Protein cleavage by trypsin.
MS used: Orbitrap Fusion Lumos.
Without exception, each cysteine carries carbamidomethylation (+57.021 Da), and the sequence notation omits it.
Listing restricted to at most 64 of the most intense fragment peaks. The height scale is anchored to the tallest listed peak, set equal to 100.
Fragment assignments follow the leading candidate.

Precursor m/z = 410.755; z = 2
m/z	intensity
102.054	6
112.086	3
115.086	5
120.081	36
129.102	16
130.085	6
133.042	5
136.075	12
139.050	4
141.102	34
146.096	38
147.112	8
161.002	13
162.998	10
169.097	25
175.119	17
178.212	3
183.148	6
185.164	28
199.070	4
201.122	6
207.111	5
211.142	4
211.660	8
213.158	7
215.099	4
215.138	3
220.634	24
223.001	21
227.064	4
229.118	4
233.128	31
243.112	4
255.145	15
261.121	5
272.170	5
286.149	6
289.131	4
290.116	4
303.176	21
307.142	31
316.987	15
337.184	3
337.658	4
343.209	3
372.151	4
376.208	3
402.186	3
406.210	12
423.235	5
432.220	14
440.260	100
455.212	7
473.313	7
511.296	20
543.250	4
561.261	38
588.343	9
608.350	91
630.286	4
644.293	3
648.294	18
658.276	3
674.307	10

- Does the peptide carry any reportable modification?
  No reportable modification.

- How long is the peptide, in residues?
  Peptide length = 8 residues.

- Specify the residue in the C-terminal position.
  Arginine, symbol R.

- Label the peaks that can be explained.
  y(1)+ (175.12) | y(2)+ (272.17) | y(3)+ (343.21) | y(4)+ (440.26) | y(4)++ (220.63) | y(5)+ (511.30) | y(6)+ (608.35) | b(2)+ (213.16) | y(2)-NH3+ (255.15) | y(4)-NH3+ (423.24) | a(2)+ (185.16) | int. PAPA (337.18) | imm R-NH3 (112.09)

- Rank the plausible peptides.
  VLPAPAPR, probability 99%

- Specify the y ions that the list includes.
  y1, y2, y3, y4, y5 and y6.

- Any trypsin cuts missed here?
  No missed sites.

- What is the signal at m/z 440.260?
  Assignment for m/z 440.260: y(4)+, i.e. the last 4 residues (PAPR), charge 1+.

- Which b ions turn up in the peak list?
  b2.